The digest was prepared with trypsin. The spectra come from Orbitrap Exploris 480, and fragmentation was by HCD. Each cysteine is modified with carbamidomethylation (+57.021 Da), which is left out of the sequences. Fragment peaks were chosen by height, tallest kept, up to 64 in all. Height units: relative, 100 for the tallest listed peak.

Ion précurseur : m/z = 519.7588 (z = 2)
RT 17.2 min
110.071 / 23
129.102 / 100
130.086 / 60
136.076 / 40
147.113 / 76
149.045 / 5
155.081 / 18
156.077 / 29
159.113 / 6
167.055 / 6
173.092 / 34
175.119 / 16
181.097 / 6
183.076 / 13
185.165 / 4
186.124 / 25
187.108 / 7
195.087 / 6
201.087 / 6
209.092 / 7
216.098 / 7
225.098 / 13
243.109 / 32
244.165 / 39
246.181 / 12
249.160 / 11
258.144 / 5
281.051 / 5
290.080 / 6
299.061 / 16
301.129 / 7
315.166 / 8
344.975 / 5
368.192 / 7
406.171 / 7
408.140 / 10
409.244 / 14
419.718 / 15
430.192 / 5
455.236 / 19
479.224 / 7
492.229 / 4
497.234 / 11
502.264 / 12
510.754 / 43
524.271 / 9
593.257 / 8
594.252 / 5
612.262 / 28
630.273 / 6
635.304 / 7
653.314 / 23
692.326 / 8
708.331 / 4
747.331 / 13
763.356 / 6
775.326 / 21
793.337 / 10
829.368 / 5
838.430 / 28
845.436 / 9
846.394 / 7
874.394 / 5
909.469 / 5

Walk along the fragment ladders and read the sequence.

Given a precursor m/z of 519.7588 and a charge of 2+, the neutral mass equals 1037.503 Da.

Stepping through the y ions from the C-terminus, beginning from water plus a proton (19.018):
y1 147.113: +128.095 = K
y2 246.181: +99.068 = V
y3 409.244: +163.063 = Y
y4 524.271: +115.027 = D
y5 653.314: +129.043 = E
y7 838.430: +185.116 = a gap that may be G + K (this step gives no order)
y8 909.469: +71.039 = A
From the last y ion up to MH+: 129.04 = E

b series, reading in from the N-terminus, initial value a proton (1.007):
b2 201.087: +200.080 = a gap that may be A + E (this step gives no order)
b(n) 630.273: +429.186 = a gap, not read here
b(n) 793.337: +163.064 = Y
MH+ minus water minus the last b ion: 227.16 = a gap that may be K + V (this step gives no order)

These steps get as far as EA[gap 185.116]EDYVK, leaving the gaps open.

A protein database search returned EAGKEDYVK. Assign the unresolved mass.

- GK: calculated 185.116, observed 185.116
Its calculated mass is 1037.503 Da, and the precursor gives 1037.503.

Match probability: 0.99
Interpreted peaks:
m/z 129.10: y1-H2O
m/z 130.09: y1-NH3
m/z 136.08: Imm-Y
m/z 147.11: y1
m/z 173.09: a2
m/z 183.08: b2-H2O
m/z 186.12: internal-GK
m/z 201.09: b2
m/z 246.18: y2
m/z 258.14: internal-KE
m/z 315.17: internal-GKE
m/z 368.19: b4-H2O
m/z 408.14: internal-EDY
m/z 409.24: y3
m/z 419.72: y7++
m/z 430.19: internal-GKED
m/z 455.24: y8++
m/z 497.23: b5-H2O
m/z 510.75: precursor-H2O++
m/z 524.27: y4
m/z 612.26: b6-H2O
m/z 630.27: b6
m/z 635.30: y5-H2O
m/z 653.31: y5
m/z 775.33: b7-H2O
m/z 793.34: b7
m/z 838.43: y7
m/z 874.39: b8-H2O
m/z 909.47: y8